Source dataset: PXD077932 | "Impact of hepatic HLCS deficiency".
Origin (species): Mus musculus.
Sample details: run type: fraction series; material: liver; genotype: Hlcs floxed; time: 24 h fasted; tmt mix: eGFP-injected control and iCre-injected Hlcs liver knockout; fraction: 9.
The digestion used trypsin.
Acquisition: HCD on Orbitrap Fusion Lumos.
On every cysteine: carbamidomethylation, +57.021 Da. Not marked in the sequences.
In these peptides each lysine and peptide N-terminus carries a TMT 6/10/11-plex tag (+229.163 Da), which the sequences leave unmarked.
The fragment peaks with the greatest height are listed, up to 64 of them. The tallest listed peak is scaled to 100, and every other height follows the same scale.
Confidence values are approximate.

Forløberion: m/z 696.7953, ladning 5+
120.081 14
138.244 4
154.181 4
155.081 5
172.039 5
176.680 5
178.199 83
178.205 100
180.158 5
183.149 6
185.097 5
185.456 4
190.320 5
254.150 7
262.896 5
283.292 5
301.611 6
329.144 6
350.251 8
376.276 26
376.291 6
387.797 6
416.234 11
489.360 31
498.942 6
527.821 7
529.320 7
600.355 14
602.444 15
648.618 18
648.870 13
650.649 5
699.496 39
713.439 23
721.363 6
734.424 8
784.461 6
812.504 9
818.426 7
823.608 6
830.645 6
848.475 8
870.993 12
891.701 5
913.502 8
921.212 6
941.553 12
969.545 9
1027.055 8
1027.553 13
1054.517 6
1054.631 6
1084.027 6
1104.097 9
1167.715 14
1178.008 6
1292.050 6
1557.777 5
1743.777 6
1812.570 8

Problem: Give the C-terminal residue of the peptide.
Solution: Lysine, i.e. K.

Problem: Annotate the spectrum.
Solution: 376.276 y1, 489.360 y2, 602.444 y3, 699.496 y4, 350.251 y4++, 416.234 b2, 529.320 b3, 600.355 b4, 713.439 b5, 812.504 b6, 941.553 b7, 1054.631 b8, 1167.715 b9, 734.424 b11++, 848.475 b13++, 969.545 b15++, 1027.055 b16++, 1104.097 b18++, 254.150 int. PGV, 329.144 int. VDN, 120.081 Imm-F, 1027.553 b16++ 13C

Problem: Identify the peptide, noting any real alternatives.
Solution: ADIALVELLYHVEELDPGVVDNFPLLK (very strong, 99%)

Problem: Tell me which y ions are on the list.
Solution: y1, y2, y3 and y4.

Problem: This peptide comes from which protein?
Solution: Glutathione S-transferase A3 (Gsta3, P30115), residues 156 to 182.